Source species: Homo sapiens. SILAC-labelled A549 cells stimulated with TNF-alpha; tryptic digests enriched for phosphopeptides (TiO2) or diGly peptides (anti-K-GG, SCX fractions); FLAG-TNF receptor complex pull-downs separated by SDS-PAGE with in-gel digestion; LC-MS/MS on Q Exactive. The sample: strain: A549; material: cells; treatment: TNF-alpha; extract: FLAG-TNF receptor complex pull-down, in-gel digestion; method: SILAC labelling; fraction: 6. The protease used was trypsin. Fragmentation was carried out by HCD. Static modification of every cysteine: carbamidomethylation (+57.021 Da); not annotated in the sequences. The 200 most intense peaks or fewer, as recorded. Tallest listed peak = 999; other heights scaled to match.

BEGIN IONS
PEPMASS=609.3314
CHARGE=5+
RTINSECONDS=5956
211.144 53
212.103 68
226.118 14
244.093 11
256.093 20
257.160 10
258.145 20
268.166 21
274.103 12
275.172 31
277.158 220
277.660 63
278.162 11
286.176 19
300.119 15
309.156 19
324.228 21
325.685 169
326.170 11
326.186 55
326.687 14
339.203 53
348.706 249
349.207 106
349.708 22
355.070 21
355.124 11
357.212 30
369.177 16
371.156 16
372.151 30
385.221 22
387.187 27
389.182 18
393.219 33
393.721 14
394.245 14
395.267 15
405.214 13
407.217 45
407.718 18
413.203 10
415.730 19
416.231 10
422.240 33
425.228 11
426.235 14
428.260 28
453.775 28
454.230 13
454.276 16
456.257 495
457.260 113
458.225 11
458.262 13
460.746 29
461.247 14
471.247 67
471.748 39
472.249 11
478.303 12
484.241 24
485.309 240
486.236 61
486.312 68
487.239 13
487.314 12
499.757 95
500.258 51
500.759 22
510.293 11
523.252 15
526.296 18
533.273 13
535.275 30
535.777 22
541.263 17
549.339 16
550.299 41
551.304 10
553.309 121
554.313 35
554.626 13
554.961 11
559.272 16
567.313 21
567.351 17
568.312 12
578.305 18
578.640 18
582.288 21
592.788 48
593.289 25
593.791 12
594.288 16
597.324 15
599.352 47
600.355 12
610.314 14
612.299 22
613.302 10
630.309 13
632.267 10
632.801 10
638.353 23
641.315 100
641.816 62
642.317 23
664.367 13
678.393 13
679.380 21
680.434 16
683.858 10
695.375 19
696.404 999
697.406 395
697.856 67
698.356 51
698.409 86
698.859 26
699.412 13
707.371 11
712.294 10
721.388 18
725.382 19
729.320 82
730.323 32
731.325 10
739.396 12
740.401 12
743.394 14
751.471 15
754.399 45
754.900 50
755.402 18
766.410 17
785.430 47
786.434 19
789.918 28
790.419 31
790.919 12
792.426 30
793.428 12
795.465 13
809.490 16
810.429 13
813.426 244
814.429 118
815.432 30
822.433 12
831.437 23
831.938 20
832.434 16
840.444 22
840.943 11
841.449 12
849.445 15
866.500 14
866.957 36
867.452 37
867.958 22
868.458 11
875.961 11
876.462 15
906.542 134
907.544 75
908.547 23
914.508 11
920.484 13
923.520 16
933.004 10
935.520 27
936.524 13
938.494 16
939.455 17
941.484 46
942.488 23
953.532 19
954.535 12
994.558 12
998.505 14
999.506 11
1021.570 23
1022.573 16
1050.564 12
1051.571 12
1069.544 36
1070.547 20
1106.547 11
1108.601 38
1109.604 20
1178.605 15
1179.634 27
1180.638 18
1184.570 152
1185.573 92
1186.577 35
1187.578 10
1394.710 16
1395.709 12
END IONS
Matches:
* REVAPPYQGADPILATALASDPIPNPLQK: almost certain
PTMs: none
Calculated mass: 3041.6186 Da
Precursor mass error: +0.7 ppm
Explained intensity: 85%
Protein match: Tumor necrosis factor receptor superfamily member 1A (TNFRSF1A, P19438)
Protein positions: 312-340
Residues the ladder does not order: R1-V3, P26-L27, Q28-K29
Peak labels: 211.144 (int(PI)), 212.103 (int(PN)), 244.093 (int(GAD)), 256.093 (int(ASD-18)), 257.160 (y2-18), 258.145 (y2-17), 268.166 (int(VAP)), 274.103 (int(ASD)), 275.172 (y2), 277.158 (b5^2+), 277.660 (b5^2+ iso1), 278.162 (b5^2+ iso2), 286.176 (int(LAT)), 300.119 (int(SDP)), 309.156 (int(PNP)), 324.228 (int(PIL)), 325.685 (b6^2+), 326.170 (int(DPI)), 326.186 (b6^2+ iso1), 326.687 (b6^2+ iso2), 339.203 (int(PLQ)), 348.706 (y6^2+), 349.207 (y6^2+ iso1), 349.708 (y6^2+ iso2), 357.212 (int(LATA)), 371.156 (int(ASDP)), 372.151 (int(QGAD)), 385.221 (b3), 387.187 (int(LASD)), 389.182 (int(PYQ)), 395.267 (int(PILA)), 407.217 (b7^2+), 407.718 (b7^2+ iso1), 413.203 (int(SDPI)), 422.240 (int(PIPN)), 428.260 (a4), 453.775 (y8^2+), 454.276 (y8^2+ iso1), 456.257 (b4), 457.260 (b4 iso1), 458.262 (b4 iso2), 471.247 (b8^2+), 471.748 (b8^2+ iso1), 472.249 (b8^2+ iso2), 485.309 (y4), 486.236 (int(PPYQ)), 486.312 (y4 iso1), 487.239 (int(PPYQ) iso1), 487.314 (y4 iso2), 499.757 (b9^2+), 500.258 (b9^2+ iso1), 500.759 (b9^2+ iso2), 535.275 (b10^2+), 535.777 (b10^2+ iso1), 550.299 (int(PNPLQ)), 551.304 (int(PNPLQ) iso1), 553.309 (b5), 554.313 (b5 iso1), 567.351 (int(PILATA)), 592.788 (b11^2+), 593.289 (b11^2+ iso1), 593.791 (b11^2+ iso2), 594.288 (b11^2+ iso3), 599.352 (y5), 600.355 (y5 iso1), 632.267 (int(PYQGAD)), 632.801 (b12-17^2+), 638.353 (y12-17^2+), 641.315 (b12^2+), 641.816 (b12^2+ iso1), 642.317 (b12^2+ iso2), 679.380 (y6-17), 696.404 (y6), 697.406 (y6 iso1), 697.856 (b13^2+), 698.356 (b13^2+ iso1), 698.409 (y6 iso2), 698.859 (b13^2+ iso2), 699.412 (y6 iso3), 754.399 (b14^2+), 754.900 (b14^2+ iso1), 755.402 (b14^2+ iso2), 785.430 (a7), 786.434 (a7 iso1), 789.918 (b15^2+), 790.419 (b15^2+ iso1), 790.919 (b15^2+ iso2), 809.490 (y7), 813.426 (b7), 814.429 (b7 iso1), 815.432 (b7 iso2), 831.437 (b16-18^2+), 831.938 (b16-18^2+ iso1), 832.434 (b16-18^2+ iso2), 840.444 (b16^2+), 840.943 (b16^2+ iso1), 841.449 (b16^2+ iso2), 866.957 (b17-18^2+), 867.452 (b17-18^2+ iso1), 867.958 (b17-18^2+ iso2), 868.458 (b17-18^2+ iso3), 875.961 (b17^2+), 876.462 (b17^2+ iso1), 906.542 (y8), 907.544 (y8 iso1), 908.547 (y8 iso2), 941.484 (b8), 942.488 (b8 iso1), 998.505 (b9), 999.506 (b9 iso1), 1021.570 (y9), 1022.573 (y9 iso1), 1069.544 (b10), 1070.547 (b10 iso1), 1108.601 (y10), 1109.604 (y10 iso1), 1179.634 (y11), 1180.638 (y11 iso1), 1184.570 (b11), 1185.573 (b11 iso1), 1186.577 (b11 iso2), 1187.578 (b11 iso3), 1394.710 (b13), 1395.709 (b13 iso1)